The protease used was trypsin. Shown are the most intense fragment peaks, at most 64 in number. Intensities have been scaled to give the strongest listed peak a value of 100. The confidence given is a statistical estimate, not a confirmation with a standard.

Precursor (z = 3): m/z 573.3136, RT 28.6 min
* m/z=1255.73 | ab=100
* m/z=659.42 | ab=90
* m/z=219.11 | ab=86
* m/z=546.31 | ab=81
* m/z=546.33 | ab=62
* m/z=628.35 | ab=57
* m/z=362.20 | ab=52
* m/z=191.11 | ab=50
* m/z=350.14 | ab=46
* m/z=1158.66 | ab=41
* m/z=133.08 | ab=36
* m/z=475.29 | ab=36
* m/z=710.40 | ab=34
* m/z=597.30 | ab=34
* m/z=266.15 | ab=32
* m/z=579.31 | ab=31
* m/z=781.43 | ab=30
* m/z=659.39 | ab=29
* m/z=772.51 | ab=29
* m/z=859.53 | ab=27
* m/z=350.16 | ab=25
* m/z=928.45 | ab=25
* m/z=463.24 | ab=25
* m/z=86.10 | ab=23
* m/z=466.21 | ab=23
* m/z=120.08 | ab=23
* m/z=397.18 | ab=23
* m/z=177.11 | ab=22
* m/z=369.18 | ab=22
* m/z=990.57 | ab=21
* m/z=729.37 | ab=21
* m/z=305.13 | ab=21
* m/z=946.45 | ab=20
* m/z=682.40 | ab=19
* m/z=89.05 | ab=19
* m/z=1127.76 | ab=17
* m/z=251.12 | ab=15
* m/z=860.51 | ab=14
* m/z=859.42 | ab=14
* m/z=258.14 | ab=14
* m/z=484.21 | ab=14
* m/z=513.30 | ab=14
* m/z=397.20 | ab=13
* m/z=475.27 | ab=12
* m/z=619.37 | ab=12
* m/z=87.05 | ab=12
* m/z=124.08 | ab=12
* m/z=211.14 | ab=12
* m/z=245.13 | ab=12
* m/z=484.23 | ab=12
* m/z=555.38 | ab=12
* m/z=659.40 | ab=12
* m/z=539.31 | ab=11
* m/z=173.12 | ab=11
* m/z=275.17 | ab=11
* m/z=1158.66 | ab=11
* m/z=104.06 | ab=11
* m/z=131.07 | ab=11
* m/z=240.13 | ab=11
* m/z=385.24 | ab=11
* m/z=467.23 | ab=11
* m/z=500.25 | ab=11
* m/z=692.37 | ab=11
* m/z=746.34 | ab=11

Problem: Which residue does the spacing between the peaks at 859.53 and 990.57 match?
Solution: Delta = 131.04; match: methionine (M) (residue mass 131.04).

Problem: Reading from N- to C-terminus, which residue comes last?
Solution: Lysine (K).

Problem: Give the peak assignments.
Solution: 86.10 = imm. L/I, 275.17 = y2, 362.20 = y3, 463.24 = b4, 475.29 = y4, 500.25 = int PAMSL, 546.33 = y5, 597.30 = int PPAMSL, 628.35 = y12^2, 659.40 = y6, 859.42 = b8, 859.53 = y8, 928.45 = b9-18, 946.45 = b9, 990.57 = y9, 1158.66 = y11

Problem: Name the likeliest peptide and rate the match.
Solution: AFMLPPAMSLIALSQK
How sure: almost certain

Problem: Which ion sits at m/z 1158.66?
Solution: Peak m/z 1158.66 -> y11: the last 11 residues (PAMSLIALSQK), charge 1+.

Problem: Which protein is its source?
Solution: Uncharacterized aminotransferase jhp_0673 (jhp_0673, Q9ZLA7, Helicobacter pylori), residues 185 to 200.